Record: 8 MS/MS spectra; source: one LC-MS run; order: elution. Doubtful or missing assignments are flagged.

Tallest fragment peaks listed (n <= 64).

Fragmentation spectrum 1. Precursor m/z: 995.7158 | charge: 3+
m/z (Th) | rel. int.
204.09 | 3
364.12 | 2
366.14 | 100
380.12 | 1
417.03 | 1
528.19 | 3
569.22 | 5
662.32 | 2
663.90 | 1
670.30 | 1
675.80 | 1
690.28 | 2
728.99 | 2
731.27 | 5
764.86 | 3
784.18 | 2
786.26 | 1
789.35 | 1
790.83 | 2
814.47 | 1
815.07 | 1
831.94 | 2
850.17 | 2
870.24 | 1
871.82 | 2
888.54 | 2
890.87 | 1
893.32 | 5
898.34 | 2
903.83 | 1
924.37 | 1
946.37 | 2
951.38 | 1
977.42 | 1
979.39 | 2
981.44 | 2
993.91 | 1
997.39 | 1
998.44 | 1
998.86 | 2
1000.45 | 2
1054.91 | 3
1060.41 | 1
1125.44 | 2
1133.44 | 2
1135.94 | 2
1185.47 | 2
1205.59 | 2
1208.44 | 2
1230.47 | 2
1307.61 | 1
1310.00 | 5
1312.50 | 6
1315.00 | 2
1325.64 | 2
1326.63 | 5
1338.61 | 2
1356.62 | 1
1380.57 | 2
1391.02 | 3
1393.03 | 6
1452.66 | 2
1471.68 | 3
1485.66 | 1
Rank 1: none found

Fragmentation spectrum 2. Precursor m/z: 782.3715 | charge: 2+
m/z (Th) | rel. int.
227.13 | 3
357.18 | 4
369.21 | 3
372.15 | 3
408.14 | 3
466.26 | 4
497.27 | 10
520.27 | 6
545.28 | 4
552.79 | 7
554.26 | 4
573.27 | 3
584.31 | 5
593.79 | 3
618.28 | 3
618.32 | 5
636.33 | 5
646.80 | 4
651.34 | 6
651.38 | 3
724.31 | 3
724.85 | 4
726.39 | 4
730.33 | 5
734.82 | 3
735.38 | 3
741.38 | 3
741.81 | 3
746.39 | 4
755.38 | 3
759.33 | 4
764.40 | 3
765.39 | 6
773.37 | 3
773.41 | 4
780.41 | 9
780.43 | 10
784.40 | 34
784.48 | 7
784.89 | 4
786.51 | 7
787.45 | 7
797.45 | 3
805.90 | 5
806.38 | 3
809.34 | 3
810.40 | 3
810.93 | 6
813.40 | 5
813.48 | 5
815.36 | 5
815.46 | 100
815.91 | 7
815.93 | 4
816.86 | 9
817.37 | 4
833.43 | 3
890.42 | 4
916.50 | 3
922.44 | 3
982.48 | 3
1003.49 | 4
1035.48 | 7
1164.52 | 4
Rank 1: ASLGAESDSSSFHIR
Conf.: 0.80
Next best: another sequence or form, 0.20
Annotation: 746.39 (y6); 833.43 (y7 +S); 1035.48 (y9 +SD); 1164.52 (y10 +E); 618.28 (y11 2+ +A); 646.80 (y12 2+ +G); 773.37 (p-H2O 2+)

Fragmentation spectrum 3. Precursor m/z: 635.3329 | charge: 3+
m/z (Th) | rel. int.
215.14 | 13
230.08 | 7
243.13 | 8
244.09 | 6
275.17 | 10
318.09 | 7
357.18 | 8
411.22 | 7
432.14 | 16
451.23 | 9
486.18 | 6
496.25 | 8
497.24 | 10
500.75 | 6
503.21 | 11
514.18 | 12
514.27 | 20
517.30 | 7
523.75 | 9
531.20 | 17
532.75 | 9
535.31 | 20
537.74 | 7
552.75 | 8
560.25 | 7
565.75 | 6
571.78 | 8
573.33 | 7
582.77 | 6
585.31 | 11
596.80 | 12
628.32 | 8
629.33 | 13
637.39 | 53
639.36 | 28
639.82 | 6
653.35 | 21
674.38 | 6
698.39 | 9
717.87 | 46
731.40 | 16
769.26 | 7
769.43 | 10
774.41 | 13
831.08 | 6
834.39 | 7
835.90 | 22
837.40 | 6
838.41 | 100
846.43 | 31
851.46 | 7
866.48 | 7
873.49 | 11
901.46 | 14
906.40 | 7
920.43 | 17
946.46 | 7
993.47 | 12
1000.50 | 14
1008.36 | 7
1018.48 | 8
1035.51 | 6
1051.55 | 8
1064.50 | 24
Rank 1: QDLIELGRPQQQTSYK
Conf.: 0.75
Next best: another sequence or form, 0.25
Annotation: 596.80 (y10 2+); 653.35 (y11 2+ +L); 717.87 (y12 2+ +E); 774.41 (y13 2+ +I); 244.09 (b2 +QD); 357.18 (b3 +L); 629.33 (p-H2O 3+)

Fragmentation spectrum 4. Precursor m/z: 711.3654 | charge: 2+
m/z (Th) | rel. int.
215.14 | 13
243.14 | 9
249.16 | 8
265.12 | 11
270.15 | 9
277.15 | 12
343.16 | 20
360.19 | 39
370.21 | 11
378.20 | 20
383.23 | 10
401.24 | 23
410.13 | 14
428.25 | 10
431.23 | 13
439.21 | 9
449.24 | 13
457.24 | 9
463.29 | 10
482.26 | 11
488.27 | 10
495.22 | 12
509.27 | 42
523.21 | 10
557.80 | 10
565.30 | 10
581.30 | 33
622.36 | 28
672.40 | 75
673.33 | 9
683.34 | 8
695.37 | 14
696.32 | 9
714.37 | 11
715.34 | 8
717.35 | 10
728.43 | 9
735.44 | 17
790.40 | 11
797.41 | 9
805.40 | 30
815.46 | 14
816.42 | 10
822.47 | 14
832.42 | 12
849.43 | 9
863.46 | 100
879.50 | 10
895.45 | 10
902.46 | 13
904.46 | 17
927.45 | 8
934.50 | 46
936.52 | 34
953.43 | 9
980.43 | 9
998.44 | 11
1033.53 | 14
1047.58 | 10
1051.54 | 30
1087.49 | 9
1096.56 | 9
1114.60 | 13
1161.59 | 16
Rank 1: QELLELDGVSYR
Conf.: 0.45
Next best: another sequence or form, 0.55
Annotation: 581.30 (y5); 696.32 (y6 +D); 1051.54 (y9 +LEL); 1033.53 (y9-H2O)

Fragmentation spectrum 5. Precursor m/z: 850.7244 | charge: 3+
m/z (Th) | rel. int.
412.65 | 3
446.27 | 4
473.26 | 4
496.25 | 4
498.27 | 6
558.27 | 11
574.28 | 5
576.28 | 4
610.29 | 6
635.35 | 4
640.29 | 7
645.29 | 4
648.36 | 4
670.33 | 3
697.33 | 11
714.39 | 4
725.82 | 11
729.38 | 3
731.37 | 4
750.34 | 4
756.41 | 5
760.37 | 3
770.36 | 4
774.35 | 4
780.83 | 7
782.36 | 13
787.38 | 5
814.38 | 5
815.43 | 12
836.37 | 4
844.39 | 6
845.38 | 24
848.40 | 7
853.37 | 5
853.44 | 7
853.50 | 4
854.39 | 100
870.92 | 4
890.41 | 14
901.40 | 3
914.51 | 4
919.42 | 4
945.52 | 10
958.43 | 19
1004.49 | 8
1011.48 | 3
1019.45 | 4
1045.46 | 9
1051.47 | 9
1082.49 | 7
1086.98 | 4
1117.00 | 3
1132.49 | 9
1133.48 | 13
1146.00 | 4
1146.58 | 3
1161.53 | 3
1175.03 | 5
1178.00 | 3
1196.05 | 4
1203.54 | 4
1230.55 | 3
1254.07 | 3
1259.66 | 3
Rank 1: unknown

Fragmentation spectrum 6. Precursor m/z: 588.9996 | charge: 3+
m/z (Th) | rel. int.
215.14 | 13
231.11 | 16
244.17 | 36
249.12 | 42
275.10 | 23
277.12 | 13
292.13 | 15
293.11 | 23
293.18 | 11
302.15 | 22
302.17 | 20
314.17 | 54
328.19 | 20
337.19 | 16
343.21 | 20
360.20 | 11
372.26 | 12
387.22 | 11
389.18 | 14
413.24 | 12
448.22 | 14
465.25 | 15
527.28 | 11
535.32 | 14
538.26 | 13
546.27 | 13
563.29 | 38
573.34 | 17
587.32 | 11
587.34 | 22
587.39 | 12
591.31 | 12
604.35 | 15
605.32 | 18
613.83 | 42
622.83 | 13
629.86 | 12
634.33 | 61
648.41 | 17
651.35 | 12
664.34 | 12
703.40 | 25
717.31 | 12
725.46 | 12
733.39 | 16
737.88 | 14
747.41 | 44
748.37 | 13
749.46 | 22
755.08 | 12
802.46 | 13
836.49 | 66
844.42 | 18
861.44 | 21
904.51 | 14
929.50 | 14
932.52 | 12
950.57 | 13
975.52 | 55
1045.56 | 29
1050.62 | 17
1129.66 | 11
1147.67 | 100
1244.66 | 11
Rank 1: GLFTAQPTLSTLYKPK
Conf.: 0.99
Next best: n/a
PTMs: none; Monoisotopic mass: 1763.9822 Da; Precursor error: -2.9 ppm; Backbone bonds with an ion: 8 of 15; Order not shown by the fragments: G1-Q6, T8-L9, P15-K16
Annotation: 244.17 (y2 +PK); 372.26 (y3 +K); 535.32 (y4 +Y); 648.41 (y5 +L); 749.46 (y6 +T); 836.49 (y7 +S); 1050.62 (y9 +TL); 1147.67 (y10 +P); 1129.66 (y10-H2O); 629.86 (y11-NH3 2+); 302.17 (int TLS); 448.22 (int FTAQ)

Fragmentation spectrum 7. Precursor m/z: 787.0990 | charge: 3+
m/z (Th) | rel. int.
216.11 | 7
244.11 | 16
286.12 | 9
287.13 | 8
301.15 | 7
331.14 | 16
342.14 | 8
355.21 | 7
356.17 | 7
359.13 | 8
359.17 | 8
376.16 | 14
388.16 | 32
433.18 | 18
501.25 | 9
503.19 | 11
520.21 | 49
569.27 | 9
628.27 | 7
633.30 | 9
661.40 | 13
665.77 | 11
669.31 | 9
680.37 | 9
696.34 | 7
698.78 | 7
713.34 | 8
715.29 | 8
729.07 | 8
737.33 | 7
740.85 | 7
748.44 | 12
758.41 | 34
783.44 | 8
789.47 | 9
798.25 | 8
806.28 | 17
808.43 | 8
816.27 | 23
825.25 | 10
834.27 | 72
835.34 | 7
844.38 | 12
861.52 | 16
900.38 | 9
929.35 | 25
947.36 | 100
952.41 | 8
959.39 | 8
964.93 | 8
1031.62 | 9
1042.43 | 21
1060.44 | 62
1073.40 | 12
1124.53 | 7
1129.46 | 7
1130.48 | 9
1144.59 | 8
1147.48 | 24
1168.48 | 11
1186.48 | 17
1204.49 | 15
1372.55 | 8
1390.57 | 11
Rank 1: STSASGGLPSELQLGLLSPLYLR
Conf.: 0.60
Next best: another sequence or form, 0.40
Annotation: 661.40 (y5); 748.44 (y6 +S); 861.52 (y7 +L); 1031.62 (y9 +GL)

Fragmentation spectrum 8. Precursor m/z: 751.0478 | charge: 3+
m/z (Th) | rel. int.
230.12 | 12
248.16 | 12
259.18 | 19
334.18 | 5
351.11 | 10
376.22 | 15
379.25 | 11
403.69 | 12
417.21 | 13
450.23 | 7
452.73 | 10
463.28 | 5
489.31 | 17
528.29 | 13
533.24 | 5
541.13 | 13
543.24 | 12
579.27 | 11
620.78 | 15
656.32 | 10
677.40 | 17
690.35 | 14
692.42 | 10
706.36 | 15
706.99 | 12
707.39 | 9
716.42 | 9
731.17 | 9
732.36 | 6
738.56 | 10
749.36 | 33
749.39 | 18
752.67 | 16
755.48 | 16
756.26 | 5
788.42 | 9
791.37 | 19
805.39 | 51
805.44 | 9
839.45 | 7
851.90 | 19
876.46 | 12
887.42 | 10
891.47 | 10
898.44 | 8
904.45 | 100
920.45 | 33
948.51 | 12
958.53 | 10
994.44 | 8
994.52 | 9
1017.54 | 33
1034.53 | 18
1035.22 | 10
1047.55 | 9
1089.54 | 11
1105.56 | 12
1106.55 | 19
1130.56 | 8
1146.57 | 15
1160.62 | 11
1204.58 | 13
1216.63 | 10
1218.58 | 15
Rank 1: no confident match

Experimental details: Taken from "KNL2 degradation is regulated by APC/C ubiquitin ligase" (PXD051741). The material is from Arabidopsis thaliana. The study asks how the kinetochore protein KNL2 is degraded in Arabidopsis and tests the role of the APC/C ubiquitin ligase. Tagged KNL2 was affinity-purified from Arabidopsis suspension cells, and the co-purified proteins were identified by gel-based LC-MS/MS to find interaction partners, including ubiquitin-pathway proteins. Sample details: extract: IgG bead affinity purification, in-gel tryptic digest. Protease for the digest: trypsin. MS used: maXis.